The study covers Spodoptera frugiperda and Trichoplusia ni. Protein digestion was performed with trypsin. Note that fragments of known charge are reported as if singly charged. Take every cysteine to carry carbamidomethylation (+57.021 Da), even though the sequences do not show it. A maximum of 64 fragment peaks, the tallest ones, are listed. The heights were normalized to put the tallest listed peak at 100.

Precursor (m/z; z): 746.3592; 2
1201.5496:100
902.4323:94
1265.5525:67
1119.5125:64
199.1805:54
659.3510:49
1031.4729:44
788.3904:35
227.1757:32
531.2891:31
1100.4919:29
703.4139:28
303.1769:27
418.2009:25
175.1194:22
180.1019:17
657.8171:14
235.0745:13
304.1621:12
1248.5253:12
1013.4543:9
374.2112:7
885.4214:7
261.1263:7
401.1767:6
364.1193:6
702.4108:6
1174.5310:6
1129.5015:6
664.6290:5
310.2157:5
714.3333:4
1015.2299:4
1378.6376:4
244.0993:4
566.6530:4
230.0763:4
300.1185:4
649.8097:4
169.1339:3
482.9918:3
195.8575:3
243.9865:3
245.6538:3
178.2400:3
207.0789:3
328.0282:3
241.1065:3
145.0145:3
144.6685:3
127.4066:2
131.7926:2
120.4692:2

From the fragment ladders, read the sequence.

A precursor at m/z 746.3592 with charge 2+ means a neutral mass of 1490.704 Da.

Start at 19.018 (water plus a proton) and follow the y series from the C-terminus:
y1 175.1194: +156.1016 = R
y2 304.1621: +129.0427 = E
y3 418.2009: +114.0388 = N
y4 531.2891: +113.0882 = L/I
y5 659.3510: +128.0619 = Q
y6 788.3904: +129.0394 = E
y7 902.4323: +114.0419 = N
y8 1031.4729: +129.0406 = E
y10 1265.5525: +234.0796 = maybe M(+15.99) + S; order not shown
y11 1378.6376: +113.0851 = L/I
Remaining mass between the last y ion and MH+: 113.07 = L/I

b ions: N-terminus first, starting mass one proton (1.007):
b2 227.1757: +226.1684 = maybe L/I + L/I
b3 374.2112: +147.0355 = M(+15.99)

The complement of y 1031.4729 lies 87.03 from b 374.2112: S

The sequence assigned to this spectrum is ILM[Oxidation]SENEQLNER, and its computed mass is 1490.704 Da. The ladders do not distinguish L from I.

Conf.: near certain, 99%
Assignments:
175.12,y1
304.16,y2
418.20,y3
531.29,y4
659.35,y5
788.39,y6
902.43,y7
1031.47,y8
1265.55,y10
1378.64,y11
227.18,b2
374.21,b3
401.18,y3-NH3
1100.49,y9-H2O
1201.55,y10-CH4SO
1248.53,y10-NH3
310.22,b3-CH4SO
199.18,a2
207.08,internal M[Oxidation]S-CO
235.07,internal M[Oxidation]S
261.13,internal LM[Oxidation]
364.12,internal M[Oxidation]SE